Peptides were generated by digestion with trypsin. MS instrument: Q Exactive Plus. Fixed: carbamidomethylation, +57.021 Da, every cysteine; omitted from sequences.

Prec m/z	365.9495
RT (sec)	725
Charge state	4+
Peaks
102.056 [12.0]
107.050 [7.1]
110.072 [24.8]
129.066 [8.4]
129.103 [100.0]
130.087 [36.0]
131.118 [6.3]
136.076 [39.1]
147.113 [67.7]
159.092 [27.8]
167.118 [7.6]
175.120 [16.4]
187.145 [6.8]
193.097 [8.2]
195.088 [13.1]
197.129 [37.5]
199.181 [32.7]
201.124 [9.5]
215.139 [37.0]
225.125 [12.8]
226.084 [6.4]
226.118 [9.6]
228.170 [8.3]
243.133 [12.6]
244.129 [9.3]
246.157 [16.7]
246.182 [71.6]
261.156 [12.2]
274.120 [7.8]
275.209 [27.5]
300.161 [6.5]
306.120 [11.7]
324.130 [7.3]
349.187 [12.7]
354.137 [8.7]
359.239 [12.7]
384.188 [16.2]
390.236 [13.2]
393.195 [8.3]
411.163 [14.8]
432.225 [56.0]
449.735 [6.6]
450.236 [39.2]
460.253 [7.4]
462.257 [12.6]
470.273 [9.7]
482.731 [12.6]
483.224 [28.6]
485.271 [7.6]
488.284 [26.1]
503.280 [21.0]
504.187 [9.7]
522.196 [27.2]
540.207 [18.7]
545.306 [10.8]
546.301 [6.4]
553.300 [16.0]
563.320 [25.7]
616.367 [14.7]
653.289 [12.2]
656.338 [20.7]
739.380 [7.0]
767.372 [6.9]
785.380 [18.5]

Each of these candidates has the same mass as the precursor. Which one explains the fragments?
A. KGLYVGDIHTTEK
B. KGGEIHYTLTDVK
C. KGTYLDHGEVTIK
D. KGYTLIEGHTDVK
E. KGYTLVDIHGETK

Best fit: D
Matched fragment ions of the b and y series: 1 for A, 7 for B, 5 for C, 11 for D and 6 for E.

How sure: confident
Identified fragments: {"imm E": 102.056, "imm H": 110.072, "y1-18": 129.103, "y1-17": 130.087, "imm Y": 136.076, "y1": 147.113, "y2-18": 228.170, "y2": 246.182, "y5^2": 300.161, "internal EGH-18": 306.120, "internal EGH": 324.130, "b3": 349.187, "y7-18^2": 384.188, "y7^2": 393.195, "internal GHTD": 411.163, "b4-18": 432.225, "y8^2": 449.735, "b4": 450.236, "y4": 462.257, "b5-18": 545.306, "b5": 563.320, "y6": 656.338, "y7-18": 767.372, "y7": 785.380}